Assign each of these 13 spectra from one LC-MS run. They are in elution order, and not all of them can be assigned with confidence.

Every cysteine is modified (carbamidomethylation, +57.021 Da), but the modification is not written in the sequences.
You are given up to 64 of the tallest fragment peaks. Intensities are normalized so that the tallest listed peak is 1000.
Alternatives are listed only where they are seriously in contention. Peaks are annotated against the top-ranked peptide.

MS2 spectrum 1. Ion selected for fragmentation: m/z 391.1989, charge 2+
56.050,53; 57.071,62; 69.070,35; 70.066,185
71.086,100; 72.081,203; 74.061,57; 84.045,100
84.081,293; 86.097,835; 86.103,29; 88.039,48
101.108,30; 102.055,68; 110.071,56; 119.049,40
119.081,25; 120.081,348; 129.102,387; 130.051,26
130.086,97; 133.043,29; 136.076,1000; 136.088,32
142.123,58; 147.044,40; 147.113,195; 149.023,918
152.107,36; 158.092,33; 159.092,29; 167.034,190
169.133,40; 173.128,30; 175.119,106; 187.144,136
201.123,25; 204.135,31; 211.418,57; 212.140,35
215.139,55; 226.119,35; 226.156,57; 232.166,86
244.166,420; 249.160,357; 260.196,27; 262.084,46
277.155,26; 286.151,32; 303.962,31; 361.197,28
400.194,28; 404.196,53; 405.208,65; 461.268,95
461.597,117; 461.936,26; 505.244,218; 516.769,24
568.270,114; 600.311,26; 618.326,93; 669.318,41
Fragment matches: no ion series assigned
Putative peptide: no confident match

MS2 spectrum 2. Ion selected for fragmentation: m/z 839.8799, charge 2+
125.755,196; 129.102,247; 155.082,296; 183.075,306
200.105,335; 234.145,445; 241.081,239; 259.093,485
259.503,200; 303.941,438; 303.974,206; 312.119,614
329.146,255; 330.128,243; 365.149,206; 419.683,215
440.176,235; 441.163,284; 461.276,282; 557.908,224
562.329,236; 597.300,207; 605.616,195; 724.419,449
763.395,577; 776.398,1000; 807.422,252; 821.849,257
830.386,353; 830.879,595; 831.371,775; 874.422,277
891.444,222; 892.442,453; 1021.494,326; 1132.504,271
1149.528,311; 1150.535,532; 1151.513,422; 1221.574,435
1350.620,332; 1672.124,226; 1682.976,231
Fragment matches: no ion series assigned
Putative peptide: no confident match

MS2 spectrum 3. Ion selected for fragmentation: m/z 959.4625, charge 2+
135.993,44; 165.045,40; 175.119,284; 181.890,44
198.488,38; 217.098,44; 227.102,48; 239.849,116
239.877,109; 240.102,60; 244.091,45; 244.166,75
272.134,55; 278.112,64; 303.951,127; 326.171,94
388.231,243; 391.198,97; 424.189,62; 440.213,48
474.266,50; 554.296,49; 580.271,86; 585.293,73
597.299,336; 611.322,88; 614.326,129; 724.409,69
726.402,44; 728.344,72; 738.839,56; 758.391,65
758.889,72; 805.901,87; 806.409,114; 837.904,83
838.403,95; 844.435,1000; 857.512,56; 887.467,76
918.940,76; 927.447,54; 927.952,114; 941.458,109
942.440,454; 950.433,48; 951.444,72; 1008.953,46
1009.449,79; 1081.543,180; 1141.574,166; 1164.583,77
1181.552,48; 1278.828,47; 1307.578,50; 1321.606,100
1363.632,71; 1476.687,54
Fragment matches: no ion series assigned
Putative peptide: no reliable match

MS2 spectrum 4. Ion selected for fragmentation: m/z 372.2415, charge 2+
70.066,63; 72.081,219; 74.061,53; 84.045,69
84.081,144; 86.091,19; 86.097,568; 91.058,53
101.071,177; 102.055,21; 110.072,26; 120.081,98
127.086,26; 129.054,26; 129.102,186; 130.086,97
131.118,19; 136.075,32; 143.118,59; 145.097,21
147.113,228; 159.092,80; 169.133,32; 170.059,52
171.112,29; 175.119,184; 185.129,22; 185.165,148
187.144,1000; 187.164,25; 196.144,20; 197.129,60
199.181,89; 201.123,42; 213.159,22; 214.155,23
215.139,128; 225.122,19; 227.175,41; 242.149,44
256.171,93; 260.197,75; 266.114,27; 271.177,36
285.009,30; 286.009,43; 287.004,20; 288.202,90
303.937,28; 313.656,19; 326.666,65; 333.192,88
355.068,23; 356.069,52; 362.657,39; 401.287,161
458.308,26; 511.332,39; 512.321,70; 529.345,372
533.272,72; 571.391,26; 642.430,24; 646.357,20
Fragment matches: no ion series assigned
Putative peptide: not identified

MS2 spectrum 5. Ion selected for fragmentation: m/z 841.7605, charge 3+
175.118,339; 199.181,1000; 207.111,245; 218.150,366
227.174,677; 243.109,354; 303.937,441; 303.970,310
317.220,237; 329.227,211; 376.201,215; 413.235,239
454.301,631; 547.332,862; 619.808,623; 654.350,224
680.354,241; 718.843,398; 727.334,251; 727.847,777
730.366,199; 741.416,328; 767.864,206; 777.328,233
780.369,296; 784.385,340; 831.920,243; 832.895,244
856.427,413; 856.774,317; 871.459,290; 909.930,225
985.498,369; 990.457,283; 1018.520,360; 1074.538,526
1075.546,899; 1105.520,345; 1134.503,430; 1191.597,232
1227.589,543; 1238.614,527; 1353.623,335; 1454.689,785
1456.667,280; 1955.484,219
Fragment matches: no ion series assigned
Putative peptide: not identified

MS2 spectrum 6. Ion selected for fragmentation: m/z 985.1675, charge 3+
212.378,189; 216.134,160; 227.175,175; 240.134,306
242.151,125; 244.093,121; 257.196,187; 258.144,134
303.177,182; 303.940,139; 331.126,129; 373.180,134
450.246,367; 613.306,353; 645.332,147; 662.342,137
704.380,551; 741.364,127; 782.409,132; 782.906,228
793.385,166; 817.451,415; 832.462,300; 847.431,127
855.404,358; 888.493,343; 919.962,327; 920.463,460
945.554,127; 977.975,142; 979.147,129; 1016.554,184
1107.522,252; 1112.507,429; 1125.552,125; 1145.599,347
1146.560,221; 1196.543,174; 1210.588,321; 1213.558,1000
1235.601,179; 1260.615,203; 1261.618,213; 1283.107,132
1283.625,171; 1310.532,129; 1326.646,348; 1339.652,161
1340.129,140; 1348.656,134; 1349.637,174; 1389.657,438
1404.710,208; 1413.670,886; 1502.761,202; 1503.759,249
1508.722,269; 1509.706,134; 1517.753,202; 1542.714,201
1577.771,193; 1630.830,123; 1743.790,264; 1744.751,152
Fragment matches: no ion series assigned
Putative peptide: not identified

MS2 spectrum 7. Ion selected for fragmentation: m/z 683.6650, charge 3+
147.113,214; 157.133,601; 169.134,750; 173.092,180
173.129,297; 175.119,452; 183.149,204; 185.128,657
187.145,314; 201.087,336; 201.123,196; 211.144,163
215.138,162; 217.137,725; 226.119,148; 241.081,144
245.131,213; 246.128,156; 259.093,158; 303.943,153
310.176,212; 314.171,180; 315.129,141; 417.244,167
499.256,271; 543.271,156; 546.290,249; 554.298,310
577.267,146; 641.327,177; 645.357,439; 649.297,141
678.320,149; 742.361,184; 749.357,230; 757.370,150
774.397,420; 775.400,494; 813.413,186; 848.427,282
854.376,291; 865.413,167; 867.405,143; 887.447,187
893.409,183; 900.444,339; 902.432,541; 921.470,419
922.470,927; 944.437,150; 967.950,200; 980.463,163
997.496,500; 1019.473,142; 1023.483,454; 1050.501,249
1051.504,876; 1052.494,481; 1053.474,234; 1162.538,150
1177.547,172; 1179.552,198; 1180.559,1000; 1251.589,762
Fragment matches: no ion series assigned
Putative peptide: no peptide assigned

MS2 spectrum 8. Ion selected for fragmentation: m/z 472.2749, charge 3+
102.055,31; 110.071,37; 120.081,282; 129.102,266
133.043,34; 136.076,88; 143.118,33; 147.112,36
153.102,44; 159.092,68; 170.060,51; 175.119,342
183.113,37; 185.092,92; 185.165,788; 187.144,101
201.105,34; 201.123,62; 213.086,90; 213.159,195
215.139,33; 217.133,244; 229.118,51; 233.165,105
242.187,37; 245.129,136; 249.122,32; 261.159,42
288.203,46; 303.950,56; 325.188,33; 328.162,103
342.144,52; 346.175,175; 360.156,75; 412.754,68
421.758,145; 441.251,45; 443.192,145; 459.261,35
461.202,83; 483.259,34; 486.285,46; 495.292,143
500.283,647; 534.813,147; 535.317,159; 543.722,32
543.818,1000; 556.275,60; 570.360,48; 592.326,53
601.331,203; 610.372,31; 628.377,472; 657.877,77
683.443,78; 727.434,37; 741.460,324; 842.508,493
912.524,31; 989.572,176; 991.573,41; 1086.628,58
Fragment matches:
  120.081 imm(F)
  175.119 y1
  185.092 internal DP-CO
  185.165 a2
  187.144 internal TI-CO
  201.123 internal LD-CO
  213.086 internal DP
  213.159 b2
  215.139 internal TI
  217.133 internal PF-CO
  229.118 internal LD
  242.187 internal IK
  245.129 internal PF
  249.122 internal FT
  328.162 internal PFT-H2O
  346.175 internal PFT
  360.156 internal DPF
  412.754 y7-H2O²⁺
  421.758 y7²⁺
  459.261 internal PFTI
  461.202 internal DPFT
  483.259 y4-NH3
  486.285 y8-H2O²⁺
  495.292 y8²⁺
  500.283 y4
  534.813 y9-H2O²⁺
  535.317 y9-H2O²⁺+i
  543.818 y9²⁺
  592.326 y10-H2O²⁺
  601.331 y10²⁺
  610.372 y5-H2O
  628.377 y5
  657.877 y11²⁺
  741.460 y6
  842.508 y7
  989.572 y8
  1086.628 y9
Putative peptide: VLDPFTIKPLDR selected as M+1
P(correct): 0.90

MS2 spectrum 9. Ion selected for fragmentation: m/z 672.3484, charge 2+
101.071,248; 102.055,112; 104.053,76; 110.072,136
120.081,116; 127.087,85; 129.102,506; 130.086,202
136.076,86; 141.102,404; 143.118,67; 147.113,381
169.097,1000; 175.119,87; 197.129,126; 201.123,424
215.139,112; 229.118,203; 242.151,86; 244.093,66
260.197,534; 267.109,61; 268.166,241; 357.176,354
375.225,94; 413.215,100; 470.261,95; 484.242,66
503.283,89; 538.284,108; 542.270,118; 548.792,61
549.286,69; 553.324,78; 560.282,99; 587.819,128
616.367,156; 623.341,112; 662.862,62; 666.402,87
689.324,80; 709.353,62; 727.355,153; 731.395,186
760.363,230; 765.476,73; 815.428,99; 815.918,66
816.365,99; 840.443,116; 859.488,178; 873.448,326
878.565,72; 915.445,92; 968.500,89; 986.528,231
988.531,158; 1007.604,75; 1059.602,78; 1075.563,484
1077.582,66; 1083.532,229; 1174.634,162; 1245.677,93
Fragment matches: no ion series assigned
Putative peptide: unassigned

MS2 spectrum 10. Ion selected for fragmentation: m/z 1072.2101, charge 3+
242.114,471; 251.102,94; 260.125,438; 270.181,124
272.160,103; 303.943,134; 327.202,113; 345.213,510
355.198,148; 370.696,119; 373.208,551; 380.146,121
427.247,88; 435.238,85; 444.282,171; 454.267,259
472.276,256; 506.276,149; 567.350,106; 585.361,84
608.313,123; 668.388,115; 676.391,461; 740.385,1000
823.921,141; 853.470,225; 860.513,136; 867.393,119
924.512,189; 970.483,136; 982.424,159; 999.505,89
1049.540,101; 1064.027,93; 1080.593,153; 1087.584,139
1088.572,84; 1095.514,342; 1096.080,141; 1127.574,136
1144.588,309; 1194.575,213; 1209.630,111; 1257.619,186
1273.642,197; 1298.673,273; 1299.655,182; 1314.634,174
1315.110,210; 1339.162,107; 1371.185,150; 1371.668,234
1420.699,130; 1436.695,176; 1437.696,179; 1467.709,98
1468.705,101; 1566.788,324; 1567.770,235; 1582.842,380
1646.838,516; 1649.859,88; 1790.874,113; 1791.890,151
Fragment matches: no ion series assigned
Putative peptide: unidentified
Some peaks fit a peptide that may have been co-isolated: TTGIVLDSGDGVTHNVPIYEGYALPHAIM[Oxidation]R [z=3] - b3 260.125, b4 373.208, y3 435.238, b5 472.276, y4 506.276, b6 585.361, y6 740.385, y7 853.470, y8 924.512, y10 1144.588, y11 1273.642, y12 1436.695, b15 1467.709, y14 1646.838

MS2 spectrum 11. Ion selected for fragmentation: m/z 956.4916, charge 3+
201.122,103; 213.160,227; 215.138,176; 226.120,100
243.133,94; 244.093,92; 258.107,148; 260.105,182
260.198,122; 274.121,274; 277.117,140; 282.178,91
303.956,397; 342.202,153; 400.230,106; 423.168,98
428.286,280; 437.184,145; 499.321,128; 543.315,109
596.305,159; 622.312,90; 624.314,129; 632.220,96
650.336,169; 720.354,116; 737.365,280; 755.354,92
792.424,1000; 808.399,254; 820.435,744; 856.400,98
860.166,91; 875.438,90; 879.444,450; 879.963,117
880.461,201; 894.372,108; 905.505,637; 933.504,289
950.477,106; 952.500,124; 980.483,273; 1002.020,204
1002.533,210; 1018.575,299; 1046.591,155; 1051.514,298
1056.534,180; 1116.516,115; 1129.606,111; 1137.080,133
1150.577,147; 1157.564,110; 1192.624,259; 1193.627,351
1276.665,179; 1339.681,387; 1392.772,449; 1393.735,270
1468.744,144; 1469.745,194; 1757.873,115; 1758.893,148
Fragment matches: no ion series assigned
Putative peptide: unassigned

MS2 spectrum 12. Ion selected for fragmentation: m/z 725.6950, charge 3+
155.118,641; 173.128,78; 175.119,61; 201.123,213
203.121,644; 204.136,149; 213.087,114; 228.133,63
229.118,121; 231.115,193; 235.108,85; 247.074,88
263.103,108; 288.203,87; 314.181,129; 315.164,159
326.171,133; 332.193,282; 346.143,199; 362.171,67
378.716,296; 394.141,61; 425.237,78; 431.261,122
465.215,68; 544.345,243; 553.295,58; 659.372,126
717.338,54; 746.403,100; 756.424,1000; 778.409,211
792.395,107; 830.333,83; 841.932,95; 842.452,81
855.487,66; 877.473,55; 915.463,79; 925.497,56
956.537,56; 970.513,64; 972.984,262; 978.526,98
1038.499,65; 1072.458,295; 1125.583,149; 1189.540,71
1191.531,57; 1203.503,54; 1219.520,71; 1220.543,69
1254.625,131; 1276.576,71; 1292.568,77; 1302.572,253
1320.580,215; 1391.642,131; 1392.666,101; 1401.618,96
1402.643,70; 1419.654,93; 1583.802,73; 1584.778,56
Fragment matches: no ion series assigned
Putative peptide: unidentified

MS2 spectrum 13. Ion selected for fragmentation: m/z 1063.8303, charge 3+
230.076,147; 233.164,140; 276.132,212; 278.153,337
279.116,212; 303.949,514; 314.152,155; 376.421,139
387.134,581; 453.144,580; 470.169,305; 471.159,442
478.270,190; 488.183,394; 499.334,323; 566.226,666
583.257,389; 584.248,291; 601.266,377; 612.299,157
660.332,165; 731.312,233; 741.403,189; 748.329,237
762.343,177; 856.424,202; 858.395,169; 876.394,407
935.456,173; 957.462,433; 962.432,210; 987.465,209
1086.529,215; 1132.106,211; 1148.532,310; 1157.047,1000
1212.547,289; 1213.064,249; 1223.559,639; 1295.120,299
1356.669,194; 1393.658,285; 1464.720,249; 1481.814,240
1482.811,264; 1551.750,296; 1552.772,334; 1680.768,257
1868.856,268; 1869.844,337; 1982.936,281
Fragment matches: no ion series assigned
Putative peptide: none found

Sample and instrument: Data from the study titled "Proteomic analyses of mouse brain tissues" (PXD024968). The sample under study is from Mus musculus. Proteolysis: trypsin. The spectra come from Q Exactive HF, and fragmentation was by HCD.